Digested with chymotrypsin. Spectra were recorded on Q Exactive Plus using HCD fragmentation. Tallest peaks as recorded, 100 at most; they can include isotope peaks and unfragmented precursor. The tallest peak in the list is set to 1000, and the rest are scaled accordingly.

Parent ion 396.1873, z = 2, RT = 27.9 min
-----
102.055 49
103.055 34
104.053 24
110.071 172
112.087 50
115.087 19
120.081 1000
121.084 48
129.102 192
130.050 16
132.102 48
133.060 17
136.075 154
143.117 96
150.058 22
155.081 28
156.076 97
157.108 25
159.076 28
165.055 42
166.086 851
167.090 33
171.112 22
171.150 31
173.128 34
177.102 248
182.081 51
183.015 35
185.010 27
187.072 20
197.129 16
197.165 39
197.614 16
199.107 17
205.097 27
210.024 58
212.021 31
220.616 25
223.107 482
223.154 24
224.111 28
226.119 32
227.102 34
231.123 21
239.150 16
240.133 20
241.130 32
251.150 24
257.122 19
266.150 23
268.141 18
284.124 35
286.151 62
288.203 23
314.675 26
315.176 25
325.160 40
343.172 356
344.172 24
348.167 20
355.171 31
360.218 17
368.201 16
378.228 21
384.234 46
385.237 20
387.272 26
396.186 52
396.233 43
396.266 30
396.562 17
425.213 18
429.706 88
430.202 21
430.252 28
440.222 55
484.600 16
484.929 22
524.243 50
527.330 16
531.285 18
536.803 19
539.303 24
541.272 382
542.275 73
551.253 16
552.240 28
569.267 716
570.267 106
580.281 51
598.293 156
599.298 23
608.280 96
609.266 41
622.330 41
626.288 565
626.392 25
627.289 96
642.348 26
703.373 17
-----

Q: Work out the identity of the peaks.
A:
immonium E: 102.055
immonium R-NH3: 112.087
immonium F: 120.081
immonium F isotope: 121.084
internal GP: 155.081
internal EG-CO: 159.076
y1: 166.086
y1 isotope: 167.090
internal EG: 187.072
internal PE-CO: 199.107
y2-H2O: 205.097
b4 2+: 220.616
y2: 223.107
y2 isotope: 224.111
internal PE: 227.102
b2-H2O: 268.141
internal EGP: 284.124
b2: 286.151
b3-H2O: 325.160
b3: 343.172
b3 isotope: 344.172
parent 2+: 396.186
b4: 440.222
a5: 541.272
a5 isotope: 542.275
b5-H2O: 551.253
b5-NH3: 552.240
b5: 569.267
b5 isotope: 570.267
a6: 598.293
a6 isotope: 599.298
b6-H2O: 608.280
b6-NH3: 609.266
b6: 626.288
b6 isotope: 627.289

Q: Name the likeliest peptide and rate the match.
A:
1. REGPEGF (strong)

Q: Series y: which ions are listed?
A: y1 and y2.

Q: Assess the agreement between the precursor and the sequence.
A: Referenced to the computed m/z of 396.1878, the error is -1.2 ppm.

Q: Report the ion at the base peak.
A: The identity of the m/z 120.081 peak is immonium F: the immonium ion of phenylalanine.